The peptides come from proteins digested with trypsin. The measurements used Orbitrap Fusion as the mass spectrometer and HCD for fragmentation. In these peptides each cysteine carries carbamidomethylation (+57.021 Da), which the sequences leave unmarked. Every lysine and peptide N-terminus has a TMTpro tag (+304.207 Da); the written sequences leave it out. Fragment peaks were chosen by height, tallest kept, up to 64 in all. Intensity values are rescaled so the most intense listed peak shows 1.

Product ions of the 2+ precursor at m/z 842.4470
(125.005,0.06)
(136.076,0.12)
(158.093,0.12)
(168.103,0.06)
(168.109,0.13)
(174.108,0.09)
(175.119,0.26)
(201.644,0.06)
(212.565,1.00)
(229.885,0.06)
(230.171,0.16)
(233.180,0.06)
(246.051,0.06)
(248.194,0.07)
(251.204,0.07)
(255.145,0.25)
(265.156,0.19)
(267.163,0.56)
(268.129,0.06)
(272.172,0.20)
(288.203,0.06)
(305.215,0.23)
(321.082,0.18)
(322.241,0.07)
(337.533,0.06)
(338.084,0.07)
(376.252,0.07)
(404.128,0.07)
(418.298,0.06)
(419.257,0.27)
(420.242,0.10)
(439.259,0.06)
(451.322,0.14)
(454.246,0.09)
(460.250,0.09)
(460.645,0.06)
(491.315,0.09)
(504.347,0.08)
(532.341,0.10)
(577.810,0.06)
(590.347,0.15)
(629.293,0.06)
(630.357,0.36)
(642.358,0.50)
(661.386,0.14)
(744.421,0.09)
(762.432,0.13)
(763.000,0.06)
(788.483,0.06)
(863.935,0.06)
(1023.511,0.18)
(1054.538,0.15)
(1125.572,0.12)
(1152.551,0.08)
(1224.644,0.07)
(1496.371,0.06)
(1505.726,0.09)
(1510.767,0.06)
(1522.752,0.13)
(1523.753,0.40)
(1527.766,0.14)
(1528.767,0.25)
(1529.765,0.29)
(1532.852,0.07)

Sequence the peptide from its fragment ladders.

The 2+ precursor at m/z 842.4470 corresponds to a neutral mass of 1682.879 Da.

Stepping through the y ions from the C-terminus, beginning from water plus a proton (19.018):
y1 175.119: +156.101 = R
y2 272.172: +97.053 = P
y4 460.250: +188.078 = a gap consistent with G + M, or S + T
y6 630.357: +170.107 = a gap consistent with A + V, or G + L/I
y(n) 1023.511: +393.154 = a gap that this step does not resolve
y(n) 1152.551: +129.040 = E
Taking the last y ion from MH+ leaves 531.34 = a gap consistent with A + R, or L/I + N, or Q + V, after taking off the terminal +304.21

Reading from the N-terminal end, the b series starts at a proton (1.007):
b1 419.257: +418.250 = N with the terminal +304.21
b2 532.341: +113.084 = L/I
b3 661.386: +129.045 = E
b4 762.432: +101.046 = T
b6 1054.538: +292.106 = a gap consistent with E + Y
b7 1125.572: +71.034 = A
b8 1224.644: +99.072 = V

So far the sequence reads NLET(292.106 Da)AV(188.078 Da)PR, with masses in place of the unread parts. Any L could be I.

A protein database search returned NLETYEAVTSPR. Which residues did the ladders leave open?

Gap 292.106 -> YE (292.106)
Gap 188.078 -> TS (188.080)
Whole peptide: calculated 1682.880 Da, measured 1682.879.

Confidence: confident
Fragment ions: 175.12: y1 +R | 272.17: y2 +P | 460.25: y4 +TS | 630.36: y6 +AV | 1023.51: y9 +TYE | 1152.55: y10 +E | 419.26: b1 +N | 532.34: b2 +L | 661.39: b3 +E | 762.43: b4 +T | 1054.54: b6 +YE | 1125.57: b7 +A | 1224.64: b8 +V | 158.09: y1-NH3 | 255.15: y2-NH3 | 744.42: b4-H2O | 504.35: a2 | 136.08: imm(Y) | 305.22: intact tag